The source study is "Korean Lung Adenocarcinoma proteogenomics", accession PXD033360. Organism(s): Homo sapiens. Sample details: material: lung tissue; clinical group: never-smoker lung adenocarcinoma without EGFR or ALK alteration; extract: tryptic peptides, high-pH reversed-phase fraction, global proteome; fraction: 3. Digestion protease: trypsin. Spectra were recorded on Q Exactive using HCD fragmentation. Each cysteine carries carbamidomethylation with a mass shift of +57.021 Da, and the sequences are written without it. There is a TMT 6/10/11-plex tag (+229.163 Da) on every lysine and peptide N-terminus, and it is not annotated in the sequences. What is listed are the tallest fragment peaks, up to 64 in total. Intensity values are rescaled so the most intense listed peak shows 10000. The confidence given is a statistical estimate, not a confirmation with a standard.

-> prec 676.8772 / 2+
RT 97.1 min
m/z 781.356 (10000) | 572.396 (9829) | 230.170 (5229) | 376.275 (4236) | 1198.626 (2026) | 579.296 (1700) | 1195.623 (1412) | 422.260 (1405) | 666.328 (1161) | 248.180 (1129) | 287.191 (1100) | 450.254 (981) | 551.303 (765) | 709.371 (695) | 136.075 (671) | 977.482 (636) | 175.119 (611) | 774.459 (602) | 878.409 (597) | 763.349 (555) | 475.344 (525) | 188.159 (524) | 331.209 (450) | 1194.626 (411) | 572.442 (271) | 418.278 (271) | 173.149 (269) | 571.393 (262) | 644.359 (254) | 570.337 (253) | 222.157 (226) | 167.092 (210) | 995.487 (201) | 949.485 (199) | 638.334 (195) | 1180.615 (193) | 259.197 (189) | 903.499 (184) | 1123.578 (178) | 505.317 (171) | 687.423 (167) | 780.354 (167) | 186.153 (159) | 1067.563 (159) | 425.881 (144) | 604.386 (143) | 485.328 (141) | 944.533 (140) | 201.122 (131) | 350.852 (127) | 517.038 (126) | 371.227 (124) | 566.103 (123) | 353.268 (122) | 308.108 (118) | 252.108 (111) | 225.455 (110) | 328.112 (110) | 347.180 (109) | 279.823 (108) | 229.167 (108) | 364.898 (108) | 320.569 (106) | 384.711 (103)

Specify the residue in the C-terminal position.
Lysine, symbol K.

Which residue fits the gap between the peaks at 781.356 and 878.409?
Measured gap 97.053 versus residue mass 97.053: a match to proline (P).

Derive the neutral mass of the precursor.
A neutral mass of 1351.740 Da follows from (m/z − 1.00728) × 2.

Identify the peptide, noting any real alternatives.
- GYESDPVK (secure)

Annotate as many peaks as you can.
Y immonium 136.075
tag ion 230.170
a1 259.197
b1 287.191
y1 376.275
a2 422.260
b2 450.254
y2 475.344
a3 551.303
y3 572.396
b3 579.296
a4 638.334
b4 666.328
y4 687.423
b5-H2O 763.349
y5 774.459
b5 781.356
b6 878.409
y6 903.499
a7 949.485
b7 977.482